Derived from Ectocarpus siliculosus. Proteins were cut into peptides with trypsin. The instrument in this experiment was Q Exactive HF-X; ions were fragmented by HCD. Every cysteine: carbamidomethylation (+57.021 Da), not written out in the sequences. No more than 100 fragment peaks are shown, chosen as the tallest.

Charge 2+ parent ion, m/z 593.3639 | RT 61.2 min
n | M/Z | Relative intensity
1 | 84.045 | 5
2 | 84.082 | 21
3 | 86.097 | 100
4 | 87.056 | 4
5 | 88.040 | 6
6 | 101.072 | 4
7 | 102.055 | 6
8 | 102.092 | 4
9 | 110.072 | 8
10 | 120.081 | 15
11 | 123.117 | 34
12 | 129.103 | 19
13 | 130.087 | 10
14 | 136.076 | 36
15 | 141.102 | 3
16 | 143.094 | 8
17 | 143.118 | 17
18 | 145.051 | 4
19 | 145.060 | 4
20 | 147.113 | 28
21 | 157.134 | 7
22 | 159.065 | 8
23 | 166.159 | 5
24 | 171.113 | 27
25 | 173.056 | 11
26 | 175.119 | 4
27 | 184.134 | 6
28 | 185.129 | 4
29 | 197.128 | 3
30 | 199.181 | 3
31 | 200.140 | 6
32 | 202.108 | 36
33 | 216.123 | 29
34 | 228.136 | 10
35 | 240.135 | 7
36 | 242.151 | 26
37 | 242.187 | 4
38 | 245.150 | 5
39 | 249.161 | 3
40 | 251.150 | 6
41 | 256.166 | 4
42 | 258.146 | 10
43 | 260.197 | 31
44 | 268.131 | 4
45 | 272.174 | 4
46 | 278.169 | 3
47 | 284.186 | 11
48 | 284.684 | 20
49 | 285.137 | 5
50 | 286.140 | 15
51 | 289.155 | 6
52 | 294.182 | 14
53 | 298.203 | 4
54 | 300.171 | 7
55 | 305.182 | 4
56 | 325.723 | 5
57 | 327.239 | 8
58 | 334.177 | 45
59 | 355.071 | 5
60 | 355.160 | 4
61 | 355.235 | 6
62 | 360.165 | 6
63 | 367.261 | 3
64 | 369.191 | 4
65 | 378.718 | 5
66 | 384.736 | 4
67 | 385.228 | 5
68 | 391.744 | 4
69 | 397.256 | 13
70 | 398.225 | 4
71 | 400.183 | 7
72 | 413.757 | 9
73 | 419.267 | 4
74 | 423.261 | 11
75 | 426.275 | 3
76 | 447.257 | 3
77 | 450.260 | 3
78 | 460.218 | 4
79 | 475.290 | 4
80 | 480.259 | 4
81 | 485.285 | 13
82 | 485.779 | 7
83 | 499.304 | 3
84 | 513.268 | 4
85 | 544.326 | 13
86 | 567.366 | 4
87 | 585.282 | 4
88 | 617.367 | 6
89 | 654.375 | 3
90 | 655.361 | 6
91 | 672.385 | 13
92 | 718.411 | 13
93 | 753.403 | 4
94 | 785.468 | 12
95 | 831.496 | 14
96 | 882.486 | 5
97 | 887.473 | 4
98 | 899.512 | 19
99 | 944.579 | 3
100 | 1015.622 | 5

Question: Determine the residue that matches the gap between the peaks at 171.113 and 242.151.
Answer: Here the gap is 71.038, a match for alanine (A) with its residue mass of 71.037.

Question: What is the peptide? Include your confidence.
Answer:
- VAAILTAAGLASK	firm, 99%

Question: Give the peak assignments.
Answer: 147.113 y1; 305.182 y3; 475.290 y5; 617.367 y7; 718.411 y8; 831.496 y9; 944.579 y10; 1015.622 y11; 171.113 b2; 242.151 b3; 355.235 b4; 129.103 y1-H2O; 130.087 y1-NH3; 499.304 y11-H2O++; 143.118 a2; 327.239 a4; 256.166 internal-AAI; 84.082 immonium K-NH3; 86.097 immonium L/I
Probable second peptide in the scan: DGLNLQFHLK, 2+, precursor 592.82. Ions: 173.056 b2; 260.197 y2; 286.140 b3; 397.256 y3; 400.183 b4; 513.268 b5; 544.326 y4; 672.385 y5; 785.468 y6; 899.512 y7